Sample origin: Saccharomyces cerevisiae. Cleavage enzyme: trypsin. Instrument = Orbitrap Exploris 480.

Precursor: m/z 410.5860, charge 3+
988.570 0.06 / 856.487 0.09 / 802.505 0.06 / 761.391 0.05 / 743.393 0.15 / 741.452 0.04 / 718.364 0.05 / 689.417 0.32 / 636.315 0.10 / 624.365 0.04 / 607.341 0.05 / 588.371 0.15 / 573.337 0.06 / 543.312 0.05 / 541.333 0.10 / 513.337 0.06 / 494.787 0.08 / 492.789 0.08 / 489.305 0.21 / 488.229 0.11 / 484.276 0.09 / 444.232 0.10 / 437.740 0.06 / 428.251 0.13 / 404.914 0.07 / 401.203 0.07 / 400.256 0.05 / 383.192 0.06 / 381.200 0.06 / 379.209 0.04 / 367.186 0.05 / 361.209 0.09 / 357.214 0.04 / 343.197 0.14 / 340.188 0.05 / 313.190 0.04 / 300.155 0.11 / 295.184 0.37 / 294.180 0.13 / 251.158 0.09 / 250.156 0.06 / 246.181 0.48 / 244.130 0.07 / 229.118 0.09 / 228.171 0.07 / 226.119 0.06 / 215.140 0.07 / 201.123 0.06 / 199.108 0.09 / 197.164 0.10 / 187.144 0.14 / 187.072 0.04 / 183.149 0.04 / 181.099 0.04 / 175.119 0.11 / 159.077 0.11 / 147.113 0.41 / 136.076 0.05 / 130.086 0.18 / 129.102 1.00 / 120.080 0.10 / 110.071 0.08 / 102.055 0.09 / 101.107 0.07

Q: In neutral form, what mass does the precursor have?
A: The value is 1228.736 Da, the product of (m/z − 1.00728) and 3.

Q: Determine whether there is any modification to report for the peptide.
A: No modifications to list.

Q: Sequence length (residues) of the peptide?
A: Peptide length = 11 residues.

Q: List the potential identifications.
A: KIDAITVKDVK
How sure: 99%

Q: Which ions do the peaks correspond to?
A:
ion	m/z
a1	101.11
y1-H2O	129.10
y1-NH3	130.09
y1	147.11
y2-H2O	228.17
y2	246.18
int(IDA)	300.16
b3-NH3	340.19
y3-H2O	343.20
b3	357.21
y3	361.21
a4	400.26
int(DAIT)	401.20
precursor-NH3+++	404.91
b4	428.25
b9-NH3++	484.28
y4	489.31
b9++	492.79
y9++	494.79
a5	513.34
b5	541.33
y5	588.37
y6	689.42
b7	741.45
y7	802.51
y9	988.57

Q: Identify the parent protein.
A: Cytochrome b-c1 complex subunit 1, mitochondrial (COR1, P07256), residues 409 to 419.

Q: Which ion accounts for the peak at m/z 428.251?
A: The annotation at m/z 428.251 is b4, which stands for the first 4 residues (KIDA), charge 1+.